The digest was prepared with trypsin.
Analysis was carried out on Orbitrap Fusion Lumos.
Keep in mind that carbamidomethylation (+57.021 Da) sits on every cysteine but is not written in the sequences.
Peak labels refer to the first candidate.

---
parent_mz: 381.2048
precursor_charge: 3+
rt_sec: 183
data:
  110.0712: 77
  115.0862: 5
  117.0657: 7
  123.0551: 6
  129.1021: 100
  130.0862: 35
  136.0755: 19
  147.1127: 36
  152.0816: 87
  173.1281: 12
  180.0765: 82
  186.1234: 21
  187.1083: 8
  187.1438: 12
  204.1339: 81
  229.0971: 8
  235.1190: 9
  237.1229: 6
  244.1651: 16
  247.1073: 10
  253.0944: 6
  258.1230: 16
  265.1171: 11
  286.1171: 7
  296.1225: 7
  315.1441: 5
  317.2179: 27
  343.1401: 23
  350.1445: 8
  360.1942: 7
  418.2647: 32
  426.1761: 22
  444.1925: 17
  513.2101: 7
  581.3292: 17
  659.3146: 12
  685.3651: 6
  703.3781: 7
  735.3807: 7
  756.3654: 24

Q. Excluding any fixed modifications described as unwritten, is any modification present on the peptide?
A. Nope.

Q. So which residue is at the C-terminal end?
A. K, that is, lysine.

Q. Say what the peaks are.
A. y1 +K (147.1127); y2 +P (244.1651); y5 +HDY (659.3146); y6 +P (756.3654); b7 (735.3807); y1-H2O (129.1021); y1-NH3 (130.0862); a2 (117.0657); internal-PHD (350.1445); internal-PHDY (513.2101); imm(H) (110.0712); imm(Y) (136.0755)

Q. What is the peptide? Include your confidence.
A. GSLKPHDYPK
P(correct): 0.99

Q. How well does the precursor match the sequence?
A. Error -0.2 ppm vs. calculated m/z 381.2049.